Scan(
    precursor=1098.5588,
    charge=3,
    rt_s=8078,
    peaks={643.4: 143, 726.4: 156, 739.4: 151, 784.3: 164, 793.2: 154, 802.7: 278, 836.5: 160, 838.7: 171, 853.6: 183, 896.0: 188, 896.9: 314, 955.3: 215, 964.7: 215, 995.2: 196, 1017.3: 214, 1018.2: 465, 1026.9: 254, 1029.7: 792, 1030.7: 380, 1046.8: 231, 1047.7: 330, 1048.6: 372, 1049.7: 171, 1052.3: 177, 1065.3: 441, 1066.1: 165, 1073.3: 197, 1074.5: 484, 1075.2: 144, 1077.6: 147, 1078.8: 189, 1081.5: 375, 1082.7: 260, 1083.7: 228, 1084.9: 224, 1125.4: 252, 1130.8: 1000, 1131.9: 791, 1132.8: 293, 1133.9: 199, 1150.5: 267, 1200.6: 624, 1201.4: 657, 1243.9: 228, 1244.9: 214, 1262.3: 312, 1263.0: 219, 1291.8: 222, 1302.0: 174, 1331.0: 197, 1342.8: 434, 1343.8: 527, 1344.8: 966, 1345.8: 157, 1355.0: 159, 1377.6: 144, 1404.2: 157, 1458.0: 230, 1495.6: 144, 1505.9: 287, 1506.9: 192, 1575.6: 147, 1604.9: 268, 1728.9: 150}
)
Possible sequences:
#1 VGQSSDFDKLTLDVWTNGSITPQESVSLAAK, probability 90%
Calculated monoisotopic mass: 3292.6463 Da; Precursor mass error: +2.5 ppm; Bonds covered: 11 of 30; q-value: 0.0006; Protein: DNA-directed RNA polymerase subunit alpha (rpoA, A6QJ66); Position in protein: 185-215; Observed mass: 3292.655 Da
Assigned peaks: y16-H2O++ = 793.2, b8 = 836.5, b16++ = 896.9, b9 = 964.7, b19-H2O++ = 1017.3, y10 = 1029.7, y10 isotope = 1030.7, y29+++ = 1046.8, b10 = 1077.6, y11 = 1130.8, y11 isotope = 1131.9, y12 = 1243.9, y12 isotope = 1244.9, b12 = 1291.8, y13 = 1331.0, b25-H2O++ = 1344.8, b14 = 1505.9, b14 isotope = 1506.9

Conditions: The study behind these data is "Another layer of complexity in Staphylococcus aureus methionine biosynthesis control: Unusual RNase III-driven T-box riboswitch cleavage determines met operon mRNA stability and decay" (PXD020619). The sample is from Staphylococcus aureus subsp. aureus str. Newman. Enzyme: trypsin. How were the ions fragmented? By CID. The fragment scans are low resolution (about ±0.5 m/z).